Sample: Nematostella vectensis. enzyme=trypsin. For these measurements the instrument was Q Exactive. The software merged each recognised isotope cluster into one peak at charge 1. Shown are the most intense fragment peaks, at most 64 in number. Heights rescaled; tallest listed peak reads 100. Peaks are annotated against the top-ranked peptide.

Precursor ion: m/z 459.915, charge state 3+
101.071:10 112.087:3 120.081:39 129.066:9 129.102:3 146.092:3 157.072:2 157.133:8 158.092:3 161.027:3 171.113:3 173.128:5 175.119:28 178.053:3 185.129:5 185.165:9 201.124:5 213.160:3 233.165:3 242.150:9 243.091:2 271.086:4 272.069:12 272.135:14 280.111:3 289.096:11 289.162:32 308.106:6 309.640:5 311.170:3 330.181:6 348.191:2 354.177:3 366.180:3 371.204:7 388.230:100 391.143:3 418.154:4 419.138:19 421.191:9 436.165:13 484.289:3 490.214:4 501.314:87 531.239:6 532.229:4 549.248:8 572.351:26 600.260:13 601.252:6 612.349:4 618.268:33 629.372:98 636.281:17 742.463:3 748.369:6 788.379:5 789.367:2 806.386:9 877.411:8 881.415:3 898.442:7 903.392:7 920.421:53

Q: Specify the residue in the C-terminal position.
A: Arginine [R].

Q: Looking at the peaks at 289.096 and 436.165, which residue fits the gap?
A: Measured gap 147.069 versus residue mass 147.068: a match to phenylalanine (F).

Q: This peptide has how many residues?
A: Residue count: 12.

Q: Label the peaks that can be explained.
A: {"y1 +R": 175.12, "y2 +N": 289.16, "y3 +V": 388.23, "y4 +L": 501.31, "y5 +A": 572.35, "y6 +G": 629.37, "y7 +L": 742.46, "b2 +QC(+57.02)": 289.10, "b3 +F": 436.17, "b4 +L": 549.25, "b5 +S": 636.28, "b7 +LG": 806.39, "y1-NH3": 158.09, "y2-NH3": 272.14, "y3-NH3": 371.20, "y4-NH3": 484.29, "y6-NH3": 612.35, "b2-H2O": 271.09, "b2-NH3": 272.07, "b3-H2O": 418.15, "b3-NH3": 419.14, "b4-H2O": 531.24, "b5-H2O": 618.27, "b7-H2O": 788.38, "b7-NH3": 789.37, "a1": 101.07, "int. GA": 129.07, "int. AL-CO": 157.13, "int. LG": 171.11, "int. LS-CO": 173.13, "int. AL": 185.13, "int. LV-CO": 185.17, "int. LS": 201.12, "int. LV": 213.16, "int. LGA": 242.15, "int. C(+57.02)F-CO": 280.11, "int. C(+57.02)F": 308.11, "int. FLS-H2O": 330.18, "int. FLS": 348.19, "int. C(+57.02)FL": 421.19, "imm. R-NH3": 112.09, "imm. F": 120.08}

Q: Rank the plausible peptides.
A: QC(+57.02)FLSLGALVNR
How sure: high
Alternatives: none

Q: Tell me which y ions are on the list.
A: y1, y2, y3, y4, y5, y6 and y7.